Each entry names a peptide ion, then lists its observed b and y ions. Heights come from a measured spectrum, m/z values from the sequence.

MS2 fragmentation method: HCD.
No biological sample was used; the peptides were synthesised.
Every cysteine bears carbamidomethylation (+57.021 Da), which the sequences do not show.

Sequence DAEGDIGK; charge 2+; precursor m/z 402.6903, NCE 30
147.113	82	y1
187.071	72	b2
204.134	95	y2
316.114	3	b3
317.218	59	y3
373.135	3	b4
432.245	8	y4
489.267	95	y5
618.309	100	y6

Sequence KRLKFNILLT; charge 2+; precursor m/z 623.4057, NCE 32
120.066	6	y1
233.150	7	y2
394.250	8	b6^2
450.793	59	b7^2
507.335	100	b8^2
526.382	5	b4
563.877	46	b9^2
673.451	3	b5
787.494	10	b6
900.578	24	b7
1013.662	20	b8

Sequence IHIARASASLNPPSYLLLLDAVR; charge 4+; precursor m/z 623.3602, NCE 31
175.119	21	y1
251.150	3	b2
274.187	7	y2
287.171	3	y5^2
343.713	3	y6^2
345.224	21	y3
400.255	4	y7^2
411.235	5	b12^3
460.251	60	y4
472.597	4	b14^3
573.336	89	y5
616.349	100	b12^2
664.875	7	b13^2
686.420	81	y6
708.391	41	b14^2
789.923	35	b15^2
799.504	51	y7
820.479	9	b8
846.465	38	b16^2
903.007	9	b17^2
912.588	14	y8
1075.651	10	y9
1231.691	13	b12

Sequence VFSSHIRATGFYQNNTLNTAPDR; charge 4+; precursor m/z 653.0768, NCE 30
175.119	25	y1
247.144	11	b2
387.199	36	y3
458.236	26	y4
559.283	27	y5
602.317	26	b11^2
608.632	11	b16^3
646.985	12	y17^3
673.326	100	y6
683.849	27	b12^2
684.341	16	b18^3
747.878	20	b13^2
759.377	7	y20^3
786.410	36	y7
804.900	26	b14^2
861.921	20	b15^2
887.458	23	y8
912.445	11	b16^2